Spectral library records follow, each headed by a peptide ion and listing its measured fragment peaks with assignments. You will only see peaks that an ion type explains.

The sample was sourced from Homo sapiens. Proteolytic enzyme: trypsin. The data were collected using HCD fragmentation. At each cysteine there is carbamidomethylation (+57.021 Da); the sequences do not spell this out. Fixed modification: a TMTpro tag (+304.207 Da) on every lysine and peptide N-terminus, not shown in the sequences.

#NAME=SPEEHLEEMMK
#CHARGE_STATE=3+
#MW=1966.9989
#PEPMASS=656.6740
idx,m/e,rel_int,label
1,110.071,100,immonium H
2,267.108,5,EH internal
3,305.215,17,cleaved tag
4,392.247,12,b1
5,442.725,41,b5^2+
6,451.320,58,y1
7,499.264,7,b6^2+
8,563.789,9,b7^2+
9,582.361,14,y2
10,618.341,12,b3
11,628.309,13,b8^2+
12,713.401,10,y3
13,719.387,9,a4
14,747.384,58,b4
15,842.447,8,y4
16,884.440,7,b5
17,971.489,10,y5
18,1084.571,7,y6
Match probability: 0.99